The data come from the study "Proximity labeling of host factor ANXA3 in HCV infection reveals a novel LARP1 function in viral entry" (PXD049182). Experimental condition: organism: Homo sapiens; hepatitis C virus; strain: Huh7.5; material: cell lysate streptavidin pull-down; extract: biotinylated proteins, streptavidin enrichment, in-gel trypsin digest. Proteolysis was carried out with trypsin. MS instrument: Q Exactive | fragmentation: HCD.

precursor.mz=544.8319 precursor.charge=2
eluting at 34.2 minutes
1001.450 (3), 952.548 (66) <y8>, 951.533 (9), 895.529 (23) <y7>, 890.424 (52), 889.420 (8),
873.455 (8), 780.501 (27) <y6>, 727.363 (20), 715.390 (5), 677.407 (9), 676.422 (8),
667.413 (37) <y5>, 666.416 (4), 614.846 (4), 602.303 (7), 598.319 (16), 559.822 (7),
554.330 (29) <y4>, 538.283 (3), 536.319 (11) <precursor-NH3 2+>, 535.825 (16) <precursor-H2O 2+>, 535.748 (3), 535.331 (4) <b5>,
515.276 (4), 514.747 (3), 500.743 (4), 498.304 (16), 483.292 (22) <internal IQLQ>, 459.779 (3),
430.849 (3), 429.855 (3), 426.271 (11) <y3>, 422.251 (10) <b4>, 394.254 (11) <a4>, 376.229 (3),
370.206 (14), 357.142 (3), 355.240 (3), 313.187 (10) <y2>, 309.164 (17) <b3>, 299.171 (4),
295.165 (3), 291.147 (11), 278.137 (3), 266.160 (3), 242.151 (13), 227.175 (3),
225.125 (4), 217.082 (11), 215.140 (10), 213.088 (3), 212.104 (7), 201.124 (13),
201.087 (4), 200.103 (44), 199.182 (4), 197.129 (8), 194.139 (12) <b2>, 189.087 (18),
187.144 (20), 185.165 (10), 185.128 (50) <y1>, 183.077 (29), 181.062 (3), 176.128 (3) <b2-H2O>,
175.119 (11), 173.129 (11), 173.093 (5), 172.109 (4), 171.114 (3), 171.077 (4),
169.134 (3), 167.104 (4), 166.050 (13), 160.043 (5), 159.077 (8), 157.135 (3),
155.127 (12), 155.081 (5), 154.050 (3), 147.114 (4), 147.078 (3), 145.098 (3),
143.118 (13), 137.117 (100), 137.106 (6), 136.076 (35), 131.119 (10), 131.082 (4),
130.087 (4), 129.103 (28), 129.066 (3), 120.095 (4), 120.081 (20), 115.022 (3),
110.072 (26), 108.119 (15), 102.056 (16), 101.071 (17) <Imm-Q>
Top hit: K(+8.01)GDIIQLQR(+10.01), 0.99
Molecular formula: C34[13C]12H83N9[15N]6O14
Theoretical neutral mass: 1087.6469 Da
Precursor mass error: +2.2 ppm
Backbone bonds with an ion: 8 of 8
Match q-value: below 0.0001